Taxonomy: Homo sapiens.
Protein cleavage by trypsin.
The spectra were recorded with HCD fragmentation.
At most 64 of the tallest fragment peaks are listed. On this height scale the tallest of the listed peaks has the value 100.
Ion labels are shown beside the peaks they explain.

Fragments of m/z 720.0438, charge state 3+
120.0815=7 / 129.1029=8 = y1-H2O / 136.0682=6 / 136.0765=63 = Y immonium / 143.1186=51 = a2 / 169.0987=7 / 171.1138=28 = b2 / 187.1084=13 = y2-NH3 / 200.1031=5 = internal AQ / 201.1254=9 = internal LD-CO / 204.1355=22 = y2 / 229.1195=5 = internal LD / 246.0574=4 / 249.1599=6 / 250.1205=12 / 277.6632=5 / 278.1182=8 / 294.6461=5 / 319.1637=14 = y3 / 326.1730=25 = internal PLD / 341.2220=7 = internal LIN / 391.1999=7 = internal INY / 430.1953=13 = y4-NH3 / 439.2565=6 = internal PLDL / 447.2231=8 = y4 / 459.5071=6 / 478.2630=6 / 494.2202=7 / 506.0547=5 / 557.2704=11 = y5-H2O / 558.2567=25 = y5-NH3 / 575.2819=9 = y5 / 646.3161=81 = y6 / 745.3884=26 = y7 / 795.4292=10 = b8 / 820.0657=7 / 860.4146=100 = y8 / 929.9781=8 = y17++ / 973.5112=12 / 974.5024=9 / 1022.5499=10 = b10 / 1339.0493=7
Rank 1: GLEGPLDLINYIDVAQQDGK
Confidence: confident
PTMs: none
Chemical formula: C95H152N24O33
Protein's organism: Homo sapiens
Precursor neutral mass: 2157.110 Da
Residues whose order the peaks leave open: G1-L2, G4-L8, I9-N10, Y11-I12, G19-K20